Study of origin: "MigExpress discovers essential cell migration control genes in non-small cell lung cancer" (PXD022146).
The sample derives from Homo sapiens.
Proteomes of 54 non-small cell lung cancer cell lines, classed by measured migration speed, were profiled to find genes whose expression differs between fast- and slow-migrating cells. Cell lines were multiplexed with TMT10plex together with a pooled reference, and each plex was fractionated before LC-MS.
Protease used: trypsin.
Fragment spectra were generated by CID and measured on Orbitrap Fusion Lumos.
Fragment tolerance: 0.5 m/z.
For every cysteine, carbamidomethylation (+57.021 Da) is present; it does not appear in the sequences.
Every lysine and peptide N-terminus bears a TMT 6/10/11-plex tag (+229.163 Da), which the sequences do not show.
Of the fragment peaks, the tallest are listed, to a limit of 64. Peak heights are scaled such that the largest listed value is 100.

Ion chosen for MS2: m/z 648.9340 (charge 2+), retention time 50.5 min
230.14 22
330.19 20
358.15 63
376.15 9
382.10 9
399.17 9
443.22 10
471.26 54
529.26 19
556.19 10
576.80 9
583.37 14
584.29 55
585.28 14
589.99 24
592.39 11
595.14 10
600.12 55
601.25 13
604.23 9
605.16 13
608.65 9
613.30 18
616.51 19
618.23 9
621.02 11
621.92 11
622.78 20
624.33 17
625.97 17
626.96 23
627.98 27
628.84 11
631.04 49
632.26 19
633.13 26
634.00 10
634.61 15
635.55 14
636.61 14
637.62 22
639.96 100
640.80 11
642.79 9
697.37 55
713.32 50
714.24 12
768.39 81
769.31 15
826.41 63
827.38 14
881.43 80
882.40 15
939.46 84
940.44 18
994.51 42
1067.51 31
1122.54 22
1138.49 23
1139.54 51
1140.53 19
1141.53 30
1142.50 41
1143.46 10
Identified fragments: 330.19 = a1; 358.15 = b1; 443.22 = a2; 471.26 = b2; 529.26 = y4; 556.19 = a3; 584.29 = b3; 585.28 = b3 13C; 600.12 = y5; 601.25 = y5 13C; 639.96 = parent-H2O^2+; 697.37 = b4; 713.32 = y6; 714.24 = y6 13C; 768.39 = b5; 769.31 = b5 13C; 826.41 = y7; 827.38 = y7 13C; 881.43 = b6; 882.40 = b6 13C; 939.46 = y8; 940.44 = y8 13C; 994.51 = b7; 1122.54 = b8
Possible identities:
* QLLLALLQR (99%)
Monoisotopic mass: 1295.8492 Da; Precursor error: +3.3 ppm; Intensity explained: 57%; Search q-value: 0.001; From protein: Serine/threonine-protein kinase ULK1 (ULK1, O75385); Protein positions: 253-261; Taxon: Homo sapiens; Observed mass: 1295.853 Da; Residues the ladder does not order: none